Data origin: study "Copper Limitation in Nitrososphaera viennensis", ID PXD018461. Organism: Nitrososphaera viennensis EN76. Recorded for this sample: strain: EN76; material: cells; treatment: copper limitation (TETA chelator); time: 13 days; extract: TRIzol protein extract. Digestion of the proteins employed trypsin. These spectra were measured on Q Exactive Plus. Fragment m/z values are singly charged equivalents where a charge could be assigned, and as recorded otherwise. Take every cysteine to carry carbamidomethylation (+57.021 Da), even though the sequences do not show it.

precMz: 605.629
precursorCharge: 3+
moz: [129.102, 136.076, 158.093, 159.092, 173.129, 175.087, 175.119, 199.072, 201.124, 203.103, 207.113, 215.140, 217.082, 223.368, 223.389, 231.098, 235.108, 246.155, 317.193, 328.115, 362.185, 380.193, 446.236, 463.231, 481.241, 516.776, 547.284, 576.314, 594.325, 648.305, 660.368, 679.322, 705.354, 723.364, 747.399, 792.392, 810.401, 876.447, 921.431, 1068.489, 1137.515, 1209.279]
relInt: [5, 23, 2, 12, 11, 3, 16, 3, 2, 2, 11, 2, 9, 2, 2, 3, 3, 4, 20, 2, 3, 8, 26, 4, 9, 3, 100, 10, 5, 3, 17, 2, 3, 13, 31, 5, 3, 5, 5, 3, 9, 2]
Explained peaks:
ion	m/z
y1 +R	175.119
y2 +A	246.155
y3 +A	317.193
y4 +E	446.236
y5 +T	547.284
y6 +I	660.368
y7 +S	747.399
y8 +E	876.447
b3 +ELH	380.193
b4 +T	481.241
b5 +I	594.325
b6 +E	723.364
b6^2	362.185
b7 +S	810.401
b9 +EE	1068.489
y1-NH3	158.093
b4-H2O	463.231
b5-H2O	576.314
b6-H2O	705.354
b7-H2O	792.392
b8-H2O	921.431
b10-H2O	1137.515
a2	215.140
SI-CO internal	173.129
ES-H2O internal	199.072
SI internal	201.124
TE-CO internal	203.103
ES internal	217.082
TE internal	231.098
Suggested sequence: ELHTIESEESITEAAR (confidence 99%)
Molecular formula: C75H123N21O31 | Calculated mass: 1813.8694 Da | Matched intensity: 82% | From protein: Putative signal-transduction protein (NVIE_022870, A0A060HTX1) | Precursor neutral mass: 1813.865 Da | Order not shown by the fragments: E1-H3